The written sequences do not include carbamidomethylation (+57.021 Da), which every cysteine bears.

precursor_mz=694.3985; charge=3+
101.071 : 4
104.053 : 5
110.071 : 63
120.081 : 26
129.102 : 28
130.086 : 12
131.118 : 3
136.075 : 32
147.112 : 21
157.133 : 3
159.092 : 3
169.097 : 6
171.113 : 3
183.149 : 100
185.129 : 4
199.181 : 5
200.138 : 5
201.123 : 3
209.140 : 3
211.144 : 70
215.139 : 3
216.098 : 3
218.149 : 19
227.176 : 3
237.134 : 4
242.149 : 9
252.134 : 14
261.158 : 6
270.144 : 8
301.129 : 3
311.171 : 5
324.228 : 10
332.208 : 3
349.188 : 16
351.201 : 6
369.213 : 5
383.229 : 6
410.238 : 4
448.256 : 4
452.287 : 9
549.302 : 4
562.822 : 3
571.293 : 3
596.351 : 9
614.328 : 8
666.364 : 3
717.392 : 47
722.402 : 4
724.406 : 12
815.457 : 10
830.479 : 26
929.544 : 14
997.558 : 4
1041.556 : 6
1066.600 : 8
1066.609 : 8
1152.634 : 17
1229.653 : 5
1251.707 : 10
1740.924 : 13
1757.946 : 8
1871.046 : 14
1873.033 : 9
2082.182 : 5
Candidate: PLLQSVLTYHVLPATVMAK - 0.99
Chemical formula: C97H161N23O25S
Theoretical neutral mass: 2080.1755 Da
Error: -0.9 ppm
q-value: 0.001
Observed mass: 2080.174 Da
Residues whose order the peaks leave open: P1-L2, S5-V6, L7-T8, P13-A14
Annotation:
ion	m/z
a2	183.149
b2	211.144
imm H	110.071
y7	717.392
imm Y	136.075
y1-H2O	129.102
y8	830.479
y1	147.112
y2	218.149
b10	1152.634
y3	349.188
y17	1871.046
y9	929.544
internal PAT-H2O	252.134
y16-NH3	1740.924
y1-NH3	130.086
b11	1251.707
b3	324.228
y15^2	815.457
internal LQ	242.149
b4	452.287
y16	1757.946
internal PAT	270.144
y10	1066.609
internal PA	169.097
internal LPAT	383.229
y11	1229.653
y2-H2O	200.138
internal LL-CO	199.181
imm M	104.053
internal PATV	369.213
b9-H2O	997.558
internal HV	237.134
y5	549.302
y4	448.256
imm Q	101.071
y13^2	722.402
y2-NH3	201.123
internal YH	301.129
internal LL	227.176
internal LT	215.139
internal QS	216.098
internal HV-CO	209.140

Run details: The proteins were cleaved with trypsin. Data were collected on Q Exactive. Fragment peaks have been charge-reduced to 1+ wherever their charge could be determined.